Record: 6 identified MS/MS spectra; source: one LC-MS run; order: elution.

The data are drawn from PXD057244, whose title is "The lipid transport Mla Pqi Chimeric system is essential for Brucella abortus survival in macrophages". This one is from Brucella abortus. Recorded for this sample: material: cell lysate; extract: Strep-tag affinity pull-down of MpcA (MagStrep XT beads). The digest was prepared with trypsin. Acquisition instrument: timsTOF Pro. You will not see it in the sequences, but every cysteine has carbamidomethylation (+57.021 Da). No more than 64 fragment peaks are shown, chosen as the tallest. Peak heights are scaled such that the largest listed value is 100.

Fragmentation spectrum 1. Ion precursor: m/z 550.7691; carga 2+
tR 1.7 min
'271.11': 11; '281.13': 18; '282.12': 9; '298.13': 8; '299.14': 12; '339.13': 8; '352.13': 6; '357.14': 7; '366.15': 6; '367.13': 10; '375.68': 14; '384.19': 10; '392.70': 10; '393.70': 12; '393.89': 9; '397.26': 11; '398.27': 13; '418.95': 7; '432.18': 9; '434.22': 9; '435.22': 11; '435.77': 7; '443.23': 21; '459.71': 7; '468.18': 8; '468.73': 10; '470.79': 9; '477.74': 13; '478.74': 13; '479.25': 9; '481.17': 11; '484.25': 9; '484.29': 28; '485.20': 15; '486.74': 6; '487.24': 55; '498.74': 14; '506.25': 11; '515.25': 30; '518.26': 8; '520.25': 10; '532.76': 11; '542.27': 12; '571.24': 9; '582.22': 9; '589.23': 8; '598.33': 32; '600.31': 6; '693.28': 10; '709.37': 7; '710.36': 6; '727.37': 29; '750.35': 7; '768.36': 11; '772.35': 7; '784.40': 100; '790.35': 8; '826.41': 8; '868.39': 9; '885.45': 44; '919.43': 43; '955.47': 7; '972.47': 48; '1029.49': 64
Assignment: AGSTGENSLHK
ID confidence: confident
Modified residues: none
Formula: C44H73N15O18
Precursor mass error: -2.0 ppm
Source protein: Glycine--tRNA ligase alpha subunit (glyQ, Q57EW2)
Peak labels: y(3) = 397.26; y(4) = 484.29; y(5) = 598.33; y(6) = 727.37; y(7)^2 = 392.70; y(8) = 885.45; y(8)^2 = 443.23; y(9) = 972.47; y(9)^2 = 486.74; y(10) = 1029.49; y(10)^2 = 515.25; y(6)-H2O = 709.37; y(7)-NH3^2 = 384.19; y(8)-H2O^2 = 434.22; y(9)-H2O^2 = 477.74; y(10)-H2O^2 = 506.25; b(6)-H2O = 485.20

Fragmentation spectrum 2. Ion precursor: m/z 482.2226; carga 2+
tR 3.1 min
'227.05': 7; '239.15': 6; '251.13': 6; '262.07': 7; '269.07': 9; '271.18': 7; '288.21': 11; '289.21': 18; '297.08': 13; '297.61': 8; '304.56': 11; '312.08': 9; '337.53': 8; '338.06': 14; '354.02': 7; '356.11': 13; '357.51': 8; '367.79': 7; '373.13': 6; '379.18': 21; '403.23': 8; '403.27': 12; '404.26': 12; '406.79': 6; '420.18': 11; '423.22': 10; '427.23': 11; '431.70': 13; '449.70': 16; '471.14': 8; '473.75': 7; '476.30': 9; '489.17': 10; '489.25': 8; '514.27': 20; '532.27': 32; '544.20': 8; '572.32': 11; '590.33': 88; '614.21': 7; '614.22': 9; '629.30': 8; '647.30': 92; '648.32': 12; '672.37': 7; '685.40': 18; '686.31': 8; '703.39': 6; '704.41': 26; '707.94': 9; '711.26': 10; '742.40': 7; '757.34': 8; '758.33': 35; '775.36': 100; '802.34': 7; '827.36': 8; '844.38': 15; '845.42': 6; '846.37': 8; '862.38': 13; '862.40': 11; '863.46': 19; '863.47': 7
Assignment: TSQDEDIR
ID confidence: confident
Modified residues: none
Formula: C37H62N12O18
Precursor mass error: +0.1 ppm
Source protein: Outer membrane protein beta-barrel domain-containing protein (BruAb1_1464, Q57C42)
Peak labels: y(2) = 288.21; y(3) = 403.23; y(4) = 532.27; y(5) = 647.30; y(6) = 775.36; y(7) = 862.40; y(7)^2 = 431.70; y(2)-NH3 = 271.18; y(4)-H2O = 514.27; y(5)-H2O = 629.30; y(6)-H2O = 757.34; y(6)-NH3 = 758.33; y(6)-H2O^2 = 379.18; y(7)-H2O = 844.38

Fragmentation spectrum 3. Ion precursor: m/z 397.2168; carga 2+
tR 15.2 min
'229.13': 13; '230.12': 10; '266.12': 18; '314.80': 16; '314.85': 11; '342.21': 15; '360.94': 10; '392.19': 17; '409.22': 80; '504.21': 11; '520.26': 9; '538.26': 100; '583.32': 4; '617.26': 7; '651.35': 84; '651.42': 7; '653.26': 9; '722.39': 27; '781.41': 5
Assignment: AALEYAR
ID confidence: confident
Modified residues: none
Formula: C35H56N10O11
Precursor mass error: +7.6 ppm
Source protein: Fumarate hydratase class II (fumC, Q579Q3)
Peak labels: y(3) = 409.22; y(4) = 538.26; y(5) = 651.35; y(6) = 722.39; y(2)-NH3 = 229.13; y(3)-NH3 = 392.19; y(4)-H2O = 520.26

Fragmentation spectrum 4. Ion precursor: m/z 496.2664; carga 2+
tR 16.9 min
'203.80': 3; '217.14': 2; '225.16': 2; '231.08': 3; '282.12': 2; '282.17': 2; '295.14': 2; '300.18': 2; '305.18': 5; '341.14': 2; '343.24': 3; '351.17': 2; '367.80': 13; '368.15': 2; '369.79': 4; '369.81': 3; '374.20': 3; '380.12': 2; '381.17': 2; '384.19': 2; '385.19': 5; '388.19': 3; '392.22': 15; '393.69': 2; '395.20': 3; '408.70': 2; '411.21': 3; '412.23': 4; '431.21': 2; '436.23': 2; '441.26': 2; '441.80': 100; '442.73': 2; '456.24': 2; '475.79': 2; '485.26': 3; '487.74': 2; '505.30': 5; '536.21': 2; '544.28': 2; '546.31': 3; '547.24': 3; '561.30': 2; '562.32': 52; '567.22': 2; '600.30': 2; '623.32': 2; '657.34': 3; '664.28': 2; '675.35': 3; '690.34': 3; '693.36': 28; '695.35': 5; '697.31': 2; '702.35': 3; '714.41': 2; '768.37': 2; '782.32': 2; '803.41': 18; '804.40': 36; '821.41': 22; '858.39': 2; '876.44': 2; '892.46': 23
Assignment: VAQMGLSTGK
ID confidence: confident
Modified residues: none
Formula: C41H74N12O14S
Precursor mass error: +1.4 ppm
Source protein: ABC transporter, ATP-binding protein (BruAb1_0711, Q57E48)
Peak labels: y(3) = 305.18; y(4) = 392.22; y(5) = 505.30; y(6) = 562.32; y(7) = 693.36; y(8) = 821.41; y(8)^2 = 411.21; y(9) = 892.46; y(4)-H2O = 374.20; y(7)-H2O = 675.35; y(8)-H2O = 803.41; y(8)-NH3 = 804.40

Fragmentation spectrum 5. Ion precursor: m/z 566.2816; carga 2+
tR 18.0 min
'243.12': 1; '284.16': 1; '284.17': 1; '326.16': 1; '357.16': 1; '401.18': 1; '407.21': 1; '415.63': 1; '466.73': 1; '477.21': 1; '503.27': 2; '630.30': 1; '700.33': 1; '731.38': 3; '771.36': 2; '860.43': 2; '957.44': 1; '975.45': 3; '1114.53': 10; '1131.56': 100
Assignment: RDEVEAAWR
ID confidence: probable
Modified residues: none
Formula: C48H74N16O16
Precursor mass error: +1.6 ppm
Source protein: Glucose-6-phosphate 1-dehydrogenase (zwf, Q578Q7)
Peak labels: y(4) = 503.27; y(6) = 731.38; y(7) = 860.43; y(8) = 975.45; b(3) = 401.18; b(6) = 700.33; b(7) = 771.36; b(8) = 957.44; prec = 1131.56

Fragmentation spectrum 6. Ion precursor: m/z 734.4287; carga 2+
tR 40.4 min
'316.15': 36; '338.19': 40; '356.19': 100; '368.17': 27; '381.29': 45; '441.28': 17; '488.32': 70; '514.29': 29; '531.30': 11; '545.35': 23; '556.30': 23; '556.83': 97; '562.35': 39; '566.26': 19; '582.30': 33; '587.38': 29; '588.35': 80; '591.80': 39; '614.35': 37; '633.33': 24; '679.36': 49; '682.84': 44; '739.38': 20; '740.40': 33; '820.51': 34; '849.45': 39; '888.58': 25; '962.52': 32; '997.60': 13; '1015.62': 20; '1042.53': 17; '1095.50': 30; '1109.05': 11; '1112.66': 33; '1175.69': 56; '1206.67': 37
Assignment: QINPELSVVVLEK
ID confidence: probable
Modified residues: none
Formula: C66H114N16O21
Precursor mass error: +5.7 ppm
Source protein: Electron transfer flavoprotein-ubiquinone oxidoreductase (BruAb1_0640, Q57EB9)
Peak labels: y(5) = 587.38; y(9) = 1015.62; y(10) = 1112.66; y(10)^2 = 556.83; b(3) = 356.19; y(9)-H2O = 997.60